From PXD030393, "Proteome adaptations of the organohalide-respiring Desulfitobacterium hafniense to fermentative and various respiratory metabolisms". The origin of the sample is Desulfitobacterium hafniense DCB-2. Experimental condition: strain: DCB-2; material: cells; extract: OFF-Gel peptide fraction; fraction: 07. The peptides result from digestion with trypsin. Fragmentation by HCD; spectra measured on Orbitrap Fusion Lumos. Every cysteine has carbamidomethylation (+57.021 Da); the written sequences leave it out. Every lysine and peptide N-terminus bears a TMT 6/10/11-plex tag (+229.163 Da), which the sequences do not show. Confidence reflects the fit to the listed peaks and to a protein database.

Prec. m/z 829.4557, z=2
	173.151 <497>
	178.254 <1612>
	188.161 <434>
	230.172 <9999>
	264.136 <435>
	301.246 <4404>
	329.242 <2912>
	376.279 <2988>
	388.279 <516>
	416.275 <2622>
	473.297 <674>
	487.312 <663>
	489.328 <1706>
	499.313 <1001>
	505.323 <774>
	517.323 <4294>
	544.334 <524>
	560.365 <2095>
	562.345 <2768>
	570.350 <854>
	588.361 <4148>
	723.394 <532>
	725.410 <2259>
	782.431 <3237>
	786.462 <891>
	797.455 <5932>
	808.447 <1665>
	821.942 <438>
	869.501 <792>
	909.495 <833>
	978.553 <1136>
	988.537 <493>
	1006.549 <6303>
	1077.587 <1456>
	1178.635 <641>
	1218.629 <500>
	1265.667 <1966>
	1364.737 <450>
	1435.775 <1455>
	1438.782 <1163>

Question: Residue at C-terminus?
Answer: K, lysine.

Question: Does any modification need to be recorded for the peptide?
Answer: Yes. Modification list: oxidation on M7.

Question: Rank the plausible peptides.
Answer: VSTAPTM[Oxidation]YGEK, probability 99%

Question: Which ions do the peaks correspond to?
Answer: {"cleaved tag": 230.172, "a1": 301.246, "b1": 329.242, "y1": 376.279, "a2": 388.279, "b2": 416.275, "y2-H2O": 487.312, "a3": 489.328, "b3-H2O": 499.313, "y2": 505.323, "b3": 517.323, "y3-H2O": 544.334, "a4": 560.365, "y3": 562.345, "b4-H2O": 570.350, "b4": 588.361, "y4": 725.410, "b6": 786.462, "prec-CH4SO²⁺": 797.455, "y5-CH4SO": 808.447, "b7-CH4SO": 869.501, "y6-CH4SO": 909.495, "y7-CH4SO": 1006.549, "y8-CH4SO": 1077.587, "y9-CH4SO": 1178.635, "b10-CH4SO": 1218.629, "y10-CH4SO": 1265.667}